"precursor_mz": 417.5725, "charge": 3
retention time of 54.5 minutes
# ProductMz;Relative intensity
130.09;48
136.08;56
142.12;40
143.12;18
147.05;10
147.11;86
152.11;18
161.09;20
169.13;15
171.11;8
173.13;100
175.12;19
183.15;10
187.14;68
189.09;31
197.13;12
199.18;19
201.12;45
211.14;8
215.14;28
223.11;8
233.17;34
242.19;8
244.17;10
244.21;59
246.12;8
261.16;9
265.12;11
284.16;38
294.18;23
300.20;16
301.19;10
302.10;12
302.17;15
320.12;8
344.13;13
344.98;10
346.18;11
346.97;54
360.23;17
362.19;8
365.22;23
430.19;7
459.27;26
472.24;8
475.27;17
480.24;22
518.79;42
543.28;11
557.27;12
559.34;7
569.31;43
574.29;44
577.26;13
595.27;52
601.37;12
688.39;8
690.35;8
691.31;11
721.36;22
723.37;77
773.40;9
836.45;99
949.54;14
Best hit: LTSILKDDAFK
Conf.: confident
Other possibilities: none in contention
Mods: none | Mass error: +3.1 ppm | Intensity explained: 59% | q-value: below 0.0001 | Protein's organism: Entamoeba histolytica
Fragment annotation: y(1)-NH3 at 130.09 | y(1) at 147.11 | internal TS-CO at 161.09 | internal SI-CO at 173.13 | a(2) at 187.14 | internal TS at 189.09 | b(2)-H2O at 197.13 | internal SI at 201.12 | b(2) at 215.14 | internal LK at 242.19 | b(3)-H2O at 284.16 | y(2) at 294.18 | internal DDA at 302.10 | b(3) at 302.17 | y(6)++ at 362.19 | y(3) at 365.22 | internal KDDA at 430.19 | internal LKDD at 472.24 | y(8)++ at 475.27 | y(4) at 480.24 | y(9)++ at 518.79 | y(10)++ at 569.31 | y(5)-H2O at 577.26 | y(5) at 595.27 | y(6) at 723.37 | y(7) at 836.45 | y(8) at 949.54

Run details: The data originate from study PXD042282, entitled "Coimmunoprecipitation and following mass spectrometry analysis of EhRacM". The sample comes from Entamoeba histolytica HM-1:IMSS. The sample: strain: HM-1:IMSS; material: trophozoites; genotype: HA-EhRacM overexpression; treatment: DSP crosslinking; medium: BIS medium; extract: anti-HA co-immunoprecipitation eluate. Proteins were subjected to digestion with trypsin. The data come from Orbitrap Fusion Lumos.